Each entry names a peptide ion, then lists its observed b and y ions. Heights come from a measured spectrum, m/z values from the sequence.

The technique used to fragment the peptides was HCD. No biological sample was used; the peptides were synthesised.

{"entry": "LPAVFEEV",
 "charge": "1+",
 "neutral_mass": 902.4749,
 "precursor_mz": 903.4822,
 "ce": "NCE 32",
 "peakList": {"118.086": [50, "y1"], "211.144": [360, "b2"], "282.181": [999, "b3"], "381.250": [629, "b4"], "523.240": [60, "y4"], "528.318": [220, "b5"], "657.361": [210, "b6"], "786.403": [210, "b7"], "790.398": [180, "y7"]}}

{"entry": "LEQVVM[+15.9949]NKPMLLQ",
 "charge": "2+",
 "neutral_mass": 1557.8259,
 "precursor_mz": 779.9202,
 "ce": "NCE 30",
 "peakList": {"147.076": [829, "y1"], "243.134": [460, "b2"], "260.160": [609, "y2"], "371.193": [999, "b3"], "373.245": [40, "y3"], "470.261": [440, "b4"], "495.759": [10, "y8++"], "504.285": [10, "y4"], "528.281": [20, "b9++"], "545.293": [10, "y9++"], "569.329": [110, "b5"], "593.802": [30, "b10++"], "594.828": [20, "y10++"], "601.338": [290, "y5"], "650.344": [160, "b11++"], "658.857": [40, "y11++"], "706.886": [20, "b12++"], "716.365": [80, "b6"], "729.433": [120, "y6"], "830.408": [160, "b7"], "843.476": [180, "y7"], "958.503": [40, "b8"], "990.511": [330, "y8"], "1055.555": [10, "b9"], "1089.579": [400, "y9"], "1186.596": [50, "b10"], "1188.648": [150, "y10"], "1299.680": [110, "b11"], "1316.707": [30, "y11"], "1412.764": [50, "b12"]}}

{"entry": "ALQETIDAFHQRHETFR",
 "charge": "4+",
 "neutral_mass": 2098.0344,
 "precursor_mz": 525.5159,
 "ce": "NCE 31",
 "peakList": {"175.119": [55, "y1"], "185.128": [296, "b2"], "313.187": [37, "b3"], "345.172": [19, "y5++"], "370.857": [37, "y8+++"], "419.879": [37, "y9+++"], "423.235": [92, "y3"], "443.558": [204, "y10+++"], "481.901": [278, "y11+++"], "487.252": [148, "y7++"], "519.595": [204, "y12+++"], "552.278": [19, "y4"], "553.278": [240, "y13+++"], "555.781": [278, "y8++"], "596.292": [166, "y14+++"], "629.315": [240, "y9++"], "638.978": [74, "y15+++"], "664.834": [500, "y10++"], "689.337": [37, "y5"], "722.347": [999, "y11++"], "778.889": [278, "y12++"], "829.413": [370, "y13++"], "893.935": [92, "y14++"]}}

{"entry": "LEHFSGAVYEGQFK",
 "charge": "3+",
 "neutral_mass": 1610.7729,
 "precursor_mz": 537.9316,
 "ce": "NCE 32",
 "peakList": {"147.113": [100, "y1"], "243.134": [30, "b2"], "294.181": [230, "y2"], "336.161": [20, "b6++"], "371.680": [30, "b7++"], "380.193": [120, "b3"], "386.187": [160, "y6++"], "422.240": [20, "y3"], "435.721": [10, "y7++"], "479.261": [669, "y4"], "527.261": [90, "b4"], "608.304": [699, "y5"], "614.293": [40, "b5"], "671.315": [120, "b6"], "742.352": [999, "b7"], "771.367": [949, "y6"], "841.420": [410, "b8"], "870.436": [80, "y7"], "1004.484": [40, "b9"]}}

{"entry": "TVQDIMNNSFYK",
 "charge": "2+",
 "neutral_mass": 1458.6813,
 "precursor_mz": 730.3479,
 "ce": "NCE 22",
 "peakList": {"147.113": [101, "y1"], "201.123": [405, "b2"], "310.176": [116, "y2"], "329.182": [232, "b3"], "444.209": [261, "b4"], "452.205": [29, "y7++"], "457.245": [58, "y3"], "544.277": [87, "y4"], "557.293": [188, "b5"], "630.290": [999, "y10++"], "658.320": [87, "y5"], "679.824": [58, "y11++"], "688.333": [43, "b6"], "772.362": [348, "y6"], "903.403": [840, "y7"], "916.419": [29, "b8"], "1016.487": [217, "y8"], "1131.514": [550, "y9"], "1150.520": [29, "b10"], "1259.573": [507, "y10"]}}

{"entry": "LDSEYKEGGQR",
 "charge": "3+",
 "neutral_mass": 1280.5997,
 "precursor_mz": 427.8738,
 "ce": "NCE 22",
 "peakList": {"229.118": [180, "b2"], "316.150": [10, "b3"], "337.683": [20, "y6++"], "417.220": [70, "y4"], "419.214": [160, "y7++"], "483.736": [40, "y8++"], "527.252": [999, "y9++"], "546.263": [80, "y5"], "584.765": [959, "y10++"], "674.358": [20, "y6"], "837.421": [20, "y7"]}}

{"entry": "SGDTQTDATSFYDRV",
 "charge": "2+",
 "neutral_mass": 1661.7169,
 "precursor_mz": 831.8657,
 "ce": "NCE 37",
 "peakList": {"145.061": [420, "b2"], "260.088": [839, "b3"], "274.187": [919, "y2"], "361.135": [549, "b4"], "389.214": [150, "y3"], "489.194": [80, "b5"], "552.278": [380, "y4"], "590.242": [50, "b6"], "699.346": [290, "y5"], "786.378": [619, "y6"], "788.350": [170, "y14++"], "887.426": [639, "y7"], "958.463": [939, "y8"], "1073.490": [689, "y9"], "1174.537": [999, "y10"], "1302.596": [180, "y11"], "1403.644": [30, "y12"]}}

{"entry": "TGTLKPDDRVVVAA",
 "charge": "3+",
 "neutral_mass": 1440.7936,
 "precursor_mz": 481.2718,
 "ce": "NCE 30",
 "peakList": {"159.076": [80, "b2"], "161.092": [410, "y2"], "260.124": [150, "b3"], "373.208": [70, "b4"], "492.759": [100, "b9++"], "501.303": [40, "b5"], "535.304": [40, "y10++"], "542.293": [190, "b10++"], "591.828": [999, "b11++"], "598.356": [30, "b6"], "641.362": [999, "b12++"], "642.370": [210, "y12++"], "670.880": [80, "y13++"], "676.880": [380, "b13++"], "713.383": [70, "b7"], "828.410": [20, "b8"], "941.505": [120, "y9"], "1182.648": [30, "b11"]}}

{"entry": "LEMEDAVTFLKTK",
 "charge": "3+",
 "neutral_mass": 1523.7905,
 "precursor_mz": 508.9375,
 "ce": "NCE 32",
 "peakList": {"147.113": [70, "y1"], "243.134": [579, "b2"], "248.160": [200, "y2"], "318.708": [30, "y5++"], "369.231": [100, "y6++"], "374.174": [30, "b3"], "376.255": [240, "y3"], "418.766": [30, "y7++"], "454.284": [60, "y8++"], "489.340": [290, "y4"], "503.217": [20, "b4"], "511.798": [90, "y9++"], "576.319": [110, "y10++"], "618.244": [70, "b5"], "636.408": [410, "y5"], "641.839": [370, "y11++"], "689.281": [100, "b6"], "706.361": [140, "y12++"], "737.456": [999, "y6"], "788.349": [20, "b7"], "836.524": [290, "y7"], "907.561": [180, "y8"], "1022.588": [340, "y9"], "1151.631": [160, "y10"]}}

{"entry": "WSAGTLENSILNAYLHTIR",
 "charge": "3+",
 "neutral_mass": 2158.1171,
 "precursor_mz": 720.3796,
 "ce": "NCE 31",
 "peakList": {"175.119": [260, "y1"], "263.658": [60, "y4++"], "274.119": [260, "b2"], "288.203": [130, "y2"], "320.200": [30, "y5++"], "345.156": [30, "b3"], "389.251": [280, "y3"], "401.732": [60, "y6++"], "437.251": [40, "y7++"], "494.272": [110, "y8++"], "526.310": [549, "y4"], "550.814": [120, "y9++"], "607.356": [100, "y10++"], "616.309": [30, "b6"], "639.394": [400, "y5"], "650.872": [50, "y11++"], "707.894": [150, "y12++"], "772.415": [240, "y13++"], "802.457": [450, "y6"], "828.957": [190, "y14++"], "873.494": [350, "y7"], "879.481": [50, "y15++"], "907.992": [170, "y16++"], "943.510": [260, "y17++"], "987.026": [200, "y18++"], "987.537": [999, "y8"], "1100.621": [759, "y9"], "1213.705": [140, "y10"], "1300.737": [120, "y11"], "1414.780": [140, "y12"], "1543.823": [90, "y13"]}}